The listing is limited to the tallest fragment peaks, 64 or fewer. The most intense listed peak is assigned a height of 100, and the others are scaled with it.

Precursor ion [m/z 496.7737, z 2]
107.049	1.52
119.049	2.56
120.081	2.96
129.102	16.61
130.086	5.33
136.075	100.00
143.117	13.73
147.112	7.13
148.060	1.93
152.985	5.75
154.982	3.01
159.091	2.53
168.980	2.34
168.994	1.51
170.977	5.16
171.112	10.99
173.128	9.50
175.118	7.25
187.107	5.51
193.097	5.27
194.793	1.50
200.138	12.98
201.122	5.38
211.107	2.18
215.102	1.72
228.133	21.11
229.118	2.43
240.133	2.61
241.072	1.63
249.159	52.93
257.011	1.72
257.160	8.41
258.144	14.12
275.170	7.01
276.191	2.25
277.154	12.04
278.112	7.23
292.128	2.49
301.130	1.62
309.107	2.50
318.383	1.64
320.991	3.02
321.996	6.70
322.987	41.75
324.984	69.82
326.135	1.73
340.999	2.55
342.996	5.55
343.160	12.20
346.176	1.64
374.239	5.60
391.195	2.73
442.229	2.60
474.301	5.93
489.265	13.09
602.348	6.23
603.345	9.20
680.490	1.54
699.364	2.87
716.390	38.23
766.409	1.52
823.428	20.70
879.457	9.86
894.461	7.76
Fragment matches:
147.112: y1
275.170: y2
374.239: y3
489.265: y4
602.348: y5
716.390: y6
879.457: y7
277.154: b2
391.195: b3
129.102: y1-H2O
130.086: y1-NH3
257.160: y2-H2O
258.144: y2-NH3
699.364: y6-NH3
249.159: a2
187.107: int. DV-CO
201.122: int. ID-CO
215.102: int. DV
229.118: int. ID
278.112: int. YN
343.160: int. NID
442.229: int. NIDV
136.075: Y immonium
Candidate peptides:
1) LYNIDVQK (confidence 99%)
Modifications: none
Formula: C45H73N11O14
Calculated monoisotopic mass: 991.5338 Da
Share of listed intensity explained: 52%
Bond coverage: 7 of 7
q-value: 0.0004
From protein: 60S ribosomal protein L23a, putative (Bm4425, A0A0J9XPG8)
Protein's organism: Brugia malayi
Further peaks fit a co-eluting peptide: VAGYESIVR [z=2] - b2 171.112, y1 175.118, b3 228.133, y4 474.301, y5 603.345, y6 766.409, y7 823.428, y8 894.461

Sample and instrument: organism=Brugia malayi. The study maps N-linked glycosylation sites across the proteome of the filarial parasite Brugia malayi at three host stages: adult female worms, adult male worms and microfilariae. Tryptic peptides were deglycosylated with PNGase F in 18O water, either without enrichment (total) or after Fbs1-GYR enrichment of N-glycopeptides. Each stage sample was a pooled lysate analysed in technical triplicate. Recorded for this sample: material: whole worms; time: adult female; treatment: PNGase F deglycosylation in 18O water; extract: total tryptic peptides (no enrichment). Enzymatic digestion was performed using trypsin. For these measurements the instrument was Q Exactive and fragmentation was done by HCD.